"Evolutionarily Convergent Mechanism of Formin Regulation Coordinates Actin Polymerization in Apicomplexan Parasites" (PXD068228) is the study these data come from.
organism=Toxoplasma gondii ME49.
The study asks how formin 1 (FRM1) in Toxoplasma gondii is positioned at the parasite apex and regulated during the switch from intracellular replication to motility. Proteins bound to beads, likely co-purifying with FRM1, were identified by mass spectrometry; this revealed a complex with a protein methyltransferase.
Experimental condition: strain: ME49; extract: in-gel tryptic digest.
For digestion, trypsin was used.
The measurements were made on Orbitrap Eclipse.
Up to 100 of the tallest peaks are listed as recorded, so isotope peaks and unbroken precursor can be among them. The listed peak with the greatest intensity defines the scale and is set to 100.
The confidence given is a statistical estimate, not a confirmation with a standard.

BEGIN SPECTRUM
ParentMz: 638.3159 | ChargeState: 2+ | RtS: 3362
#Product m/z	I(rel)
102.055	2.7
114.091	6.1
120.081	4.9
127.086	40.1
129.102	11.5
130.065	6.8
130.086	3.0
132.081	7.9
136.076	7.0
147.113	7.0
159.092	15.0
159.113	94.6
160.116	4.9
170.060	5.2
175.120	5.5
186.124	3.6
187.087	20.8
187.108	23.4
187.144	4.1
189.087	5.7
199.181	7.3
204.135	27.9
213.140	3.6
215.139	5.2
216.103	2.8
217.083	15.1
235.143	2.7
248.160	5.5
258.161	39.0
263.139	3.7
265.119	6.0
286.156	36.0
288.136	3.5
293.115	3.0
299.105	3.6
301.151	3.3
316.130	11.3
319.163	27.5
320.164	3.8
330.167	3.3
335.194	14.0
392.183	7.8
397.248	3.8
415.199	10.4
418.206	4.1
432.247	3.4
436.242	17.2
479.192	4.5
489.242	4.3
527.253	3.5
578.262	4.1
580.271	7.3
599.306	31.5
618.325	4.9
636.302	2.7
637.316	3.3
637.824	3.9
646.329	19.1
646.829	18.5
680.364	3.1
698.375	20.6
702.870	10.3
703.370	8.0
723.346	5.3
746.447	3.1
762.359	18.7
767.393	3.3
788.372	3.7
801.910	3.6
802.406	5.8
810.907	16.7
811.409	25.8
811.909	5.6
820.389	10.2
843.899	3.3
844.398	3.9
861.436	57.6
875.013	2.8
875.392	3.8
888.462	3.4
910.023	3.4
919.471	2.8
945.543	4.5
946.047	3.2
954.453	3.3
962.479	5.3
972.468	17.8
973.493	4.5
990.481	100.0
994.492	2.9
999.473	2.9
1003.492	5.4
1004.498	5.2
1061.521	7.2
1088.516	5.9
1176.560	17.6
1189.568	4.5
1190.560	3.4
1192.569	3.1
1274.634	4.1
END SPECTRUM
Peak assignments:
147.113,y1 +K
248.160,y2 +T
335.194,y3 +S
436.242,y4 +T
599.306,y5 +Y
698.375,y6 +V
861.436,y7 +Y
990.481,y8 +E
1176.560,y9 +W
286.156,b2 +VW
415.199,b3 +E
578.262,b4 +Y
129.102,y1-18
130.086,y1-17
680.364,y6-18
972.468,y8-18
580.271,y9-17^2
258.161,a2
392.183,internal EYV
479.192,internal WEY
527.253,internal YVYT
102.055,immonium E
136.076,immonium Y
159.092,immonium W
Peptide: VWEYVYTSTK (almost certain, 99%)
Modifications: none; Elemental formula: C61H86N12O18; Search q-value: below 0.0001; Source protein: Uncharacterized protein (TGME49_314480, S8ER74); Protein positions: 365-374; Observed mass: 1274.617 Da
Apparently also in the isolation window: LINSVGHTGDVPSFAGADR/3 at m/z 638.32, with y1 175.120, y4 418.206, y5 489.242, y7 723.346, y9 919.471, b10 994.492, y12 1192.569